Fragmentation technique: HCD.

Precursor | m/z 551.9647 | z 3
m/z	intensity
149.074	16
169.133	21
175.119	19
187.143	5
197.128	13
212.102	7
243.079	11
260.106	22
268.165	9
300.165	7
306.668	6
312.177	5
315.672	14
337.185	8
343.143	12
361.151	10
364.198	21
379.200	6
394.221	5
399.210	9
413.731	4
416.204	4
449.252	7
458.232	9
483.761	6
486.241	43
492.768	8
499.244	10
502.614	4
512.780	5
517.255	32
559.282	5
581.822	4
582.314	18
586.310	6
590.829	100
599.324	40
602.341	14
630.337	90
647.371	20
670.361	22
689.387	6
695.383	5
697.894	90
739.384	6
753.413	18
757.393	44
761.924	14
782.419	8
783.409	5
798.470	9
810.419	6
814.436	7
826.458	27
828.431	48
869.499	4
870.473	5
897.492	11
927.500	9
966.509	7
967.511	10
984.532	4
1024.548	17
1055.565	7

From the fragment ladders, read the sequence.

Precursor m/z 551.9647 at 3+ works out to 1652.872 Da neutral mass.

From the C-terminus, the y series, with water plus one proton (19.018) as its origin:
y1 175.119: +156.101 = R
y2 312.177: +137.058 = H
y3 399.210: +87.033 = S
y4 486.241: +87.031 = S
y5 599.324: +113.083 = L/I
y6 670.361: +71.037 = A
y7 757.393: +87.032 = S
y8 828.431: +71.038 = A
y9 927.500: +99.069 = V
y10 1024.548: +97.048 = P
Subtract the last y ion from the whole peptide (MH+): 629.33 = a gap that this step does not resolve

b-ion series, N-terminus onward, starting at 1.007 (a proton):
b ion 416.204: +415.197 = a gap that this step does not resolve
b ion 517.255: +101.051 = T
b ion 630.337: +113.082 = L/I
b ion 826.458: +196.121 = a gap that may be P + V (this step gives no order)
b ion 897.492: +71.034 = A
b ion 984.532: +87.040 = S
b ion 1055.565: +71.033 = A

Putting the steps together: [415.197 Da]TLPVASALSSHR. This is not a full sequence. I and L are not distinguished.

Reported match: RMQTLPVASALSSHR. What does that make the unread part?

RMQ accounts for the 415.197 gap (calc. 415.200).
The whole peptide comes to 1652.878 Da, against 1652.872 measured.

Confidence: confident
Peak identities: b5 (630.337), y8 (828.431), y7 (757.393), y4 (486.241), y5 (599.324), b4 (517.255), b7 (826.458), y6 (670.361), int(MQ) (260.106), b6 2+ (364.198), int(PV-CO) (169.133), y1 (175.119), y10 (1024.548), b5 2+ (315.672), a5 (602.341), int(PV) (197.128), int(MQT-H2O) (343.143), b8 (897.492), int(MQT) (361.151), b4-H2O (499.244), y9 (927.500), y3 (399.210), int(PVA) (268.165), b9 2+ (492.768), b10 (1055.565), b8 2+ (449.252), y5 2+ (300.165), b9-H2O (966.509), b5-H2O 2+ (306.668), y7-H2O (739.384), y8-H2O (810.419), y7 2+ (379.200), b9-H2O 2+ (483.761), y10 2+ (512.780), y2 (312.177), b3 (416.204), b9 (984.532), b7 2+ (413.731), a8 (869.499)